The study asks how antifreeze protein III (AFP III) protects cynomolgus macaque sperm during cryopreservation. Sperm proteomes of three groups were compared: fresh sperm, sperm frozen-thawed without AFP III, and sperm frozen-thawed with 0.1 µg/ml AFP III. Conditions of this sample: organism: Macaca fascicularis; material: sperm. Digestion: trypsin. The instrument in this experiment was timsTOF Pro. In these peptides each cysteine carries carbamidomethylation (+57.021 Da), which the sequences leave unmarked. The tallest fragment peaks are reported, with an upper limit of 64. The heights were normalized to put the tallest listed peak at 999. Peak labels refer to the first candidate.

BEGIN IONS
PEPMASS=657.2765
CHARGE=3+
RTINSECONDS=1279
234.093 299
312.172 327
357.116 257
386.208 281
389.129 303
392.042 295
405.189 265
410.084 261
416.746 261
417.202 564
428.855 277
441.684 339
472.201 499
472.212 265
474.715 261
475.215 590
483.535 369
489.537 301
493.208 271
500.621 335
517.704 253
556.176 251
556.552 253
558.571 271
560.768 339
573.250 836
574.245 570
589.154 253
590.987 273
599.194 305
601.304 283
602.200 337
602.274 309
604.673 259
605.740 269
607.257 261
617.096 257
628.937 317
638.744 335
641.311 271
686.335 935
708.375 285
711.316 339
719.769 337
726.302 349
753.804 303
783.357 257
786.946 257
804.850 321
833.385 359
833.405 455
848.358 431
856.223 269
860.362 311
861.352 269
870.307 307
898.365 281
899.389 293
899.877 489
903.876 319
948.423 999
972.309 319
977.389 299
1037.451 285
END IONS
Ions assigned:
m/z 312.17: y2
m/z 417.20: y6++
m/z 472.21: y3
m/z 474.72: y7++
m/z 573.25: y4
m/z 602.27: y9-NH3++
m/z 686.34: y5
m/z 804.85: y12++
m/z 833.41: y6
m/z 860.36: y13-H2O++
m/z 898.37: b14++
m/z 948.42: y7
Candidate peptides:
  MTENCNTK[+43.0058]DFLTCHR (80%)
  [+43.0058]-MTENCNTKDFLTCHR (5%)
  other (15%)
Positional isomers that this scan does not fully resolve.
Observed mass: 1968.808 Da